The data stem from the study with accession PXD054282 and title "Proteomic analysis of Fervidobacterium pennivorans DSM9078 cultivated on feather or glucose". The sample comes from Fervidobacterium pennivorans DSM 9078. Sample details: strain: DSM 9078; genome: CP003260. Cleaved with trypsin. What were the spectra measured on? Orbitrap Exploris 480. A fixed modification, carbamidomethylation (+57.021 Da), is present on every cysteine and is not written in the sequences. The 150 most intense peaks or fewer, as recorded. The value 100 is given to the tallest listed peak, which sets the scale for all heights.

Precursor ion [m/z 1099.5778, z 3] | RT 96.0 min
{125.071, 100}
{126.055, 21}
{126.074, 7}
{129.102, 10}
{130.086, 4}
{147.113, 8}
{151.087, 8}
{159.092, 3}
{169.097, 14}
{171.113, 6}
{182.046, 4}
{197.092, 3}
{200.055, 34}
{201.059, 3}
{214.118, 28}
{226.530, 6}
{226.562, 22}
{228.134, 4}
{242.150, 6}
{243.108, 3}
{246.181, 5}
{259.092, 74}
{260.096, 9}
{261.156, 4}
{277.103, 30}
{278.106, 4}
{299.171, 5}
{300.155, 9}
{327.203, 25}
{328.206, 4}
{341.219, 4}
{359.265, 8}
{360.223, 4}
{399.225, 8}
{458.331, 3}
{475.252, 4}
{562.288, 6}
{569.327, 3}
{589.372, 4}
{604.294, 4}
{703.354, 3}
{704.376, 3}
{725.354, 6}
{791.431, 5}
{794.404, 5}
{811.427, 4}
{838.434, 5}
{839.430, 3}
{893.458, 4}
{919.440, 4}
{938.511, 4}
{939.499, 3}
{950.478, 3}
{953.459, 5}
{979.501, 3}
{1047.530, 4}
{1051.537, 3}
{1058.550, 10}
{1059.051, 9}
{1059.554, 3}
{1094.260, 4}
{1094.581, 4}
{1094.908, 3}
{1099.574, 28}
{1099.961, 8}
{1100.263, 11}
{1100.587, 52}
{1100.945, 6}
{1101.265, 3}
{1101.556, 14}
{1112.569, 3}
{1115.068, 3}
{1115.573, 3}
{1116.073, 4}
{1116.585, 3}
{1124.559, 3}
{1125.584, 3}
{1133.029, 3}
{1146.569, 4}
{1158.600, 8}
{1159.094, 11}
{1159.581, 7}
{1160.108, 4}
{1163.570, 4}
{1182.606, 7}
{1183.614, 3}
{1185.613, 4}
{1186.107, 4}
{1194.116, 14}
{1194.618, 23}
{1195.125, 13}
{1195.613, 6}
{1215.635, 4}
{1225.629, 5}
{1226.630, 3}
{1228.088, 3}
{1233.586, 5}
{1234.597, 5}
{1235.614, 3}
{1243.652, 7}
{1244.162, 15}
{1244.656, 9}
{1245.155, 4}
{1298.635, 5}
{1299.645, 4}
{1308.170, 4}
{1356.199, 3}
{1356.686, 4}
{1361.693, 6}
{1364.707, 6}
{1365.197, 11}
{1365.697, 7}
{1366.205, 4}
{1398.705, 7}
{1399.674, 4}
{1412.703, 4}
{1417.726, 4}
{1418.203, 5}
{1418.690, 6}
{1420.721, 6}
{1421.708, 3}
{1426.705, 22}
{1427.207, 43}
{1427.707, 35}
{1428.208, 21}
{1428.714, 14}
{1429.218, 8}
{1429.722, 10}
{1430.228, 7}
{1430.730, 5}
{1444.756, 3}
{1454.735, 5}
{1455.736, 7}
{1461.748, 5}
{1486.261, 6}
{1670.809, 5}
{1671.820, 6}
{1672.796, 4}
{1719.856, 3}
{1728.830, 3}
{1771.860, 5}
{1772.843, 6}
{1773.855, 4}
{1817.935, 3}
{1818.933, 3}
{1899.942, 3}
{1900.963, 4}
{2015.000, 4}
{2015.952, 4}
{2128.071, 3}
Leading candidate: VNLLENQVASLGQIVEEVKADKSEVEDVNK
Confidence: high
Modified residues: none
Monoisotopic mass: 3295.7147 Da
Mass error: -1.0 ppm
Share of listed intensity explained: 29%
Backbone bonds with an ion: 19 of 29
Protein: S-layer protein (Ferpe_1923, H9UEM9)
Measured neutral mass: 3295.712 Da
Annotated peaks: b2 at 214.118 | prec(3+) at 1099.574 | b3 at 327.203 | y22(2+)+i at 1194.618 | y23(2+)+i at 1244.162 | y22(2+) at 1194.116 | y22(2+)+2i at 1195.125 | y21(2+)+i at 1159.094 | y25(2+)+i at 1365.197 | y19(2+) at 1058.550 | y1-18 at 129.102 | y23(2+)+2i at 1244.656 | y19(2+)+i at 1059.051 | y21(2+) at 1158.600 | y1 at 147.113 | y25(2+)+2i at 1365.697 | y23(2+) at 1243.652 | y25(2+) at 1364.707 | y26-17(2+) at 1420.721 | y12 at 1361.693 | y11 at 1233.586 | y11+i at 1234.597 | int QVA at 299.171 | b7-17 at 794.404 | y22-17(2+)+i at 1186.107 | b8-17 at 893.458 | y4 at 475.252 | y9 at 1047.530 | y25(2+)+3i at 1366.205 | y3 at 360.223 | b3+i at 328.206 | y8 at 919.440 | y5 at 604.294 | int NLL at 341.219 | y23(2+)+3i at 1245.155 | y22-17(2+) at 1185.613 | y1-17 at 130.086 | y2 at 261.156 | y20(2+)+2i at 1116.073 | b7 at 811.427 | y20(2+)+i at 1115.573 | y16+i at 1818.933 | y25-17(2+) at 1356.199 | y16 at 1817.935 | y19(2+)+2i at 1059.554 | b2-17 at 197.092 | b10-17 at 1051.537 | b5 at 569.327 | y6 at 703.354 | b21(2+) at 1125.584 | y20(2+) at 1115.068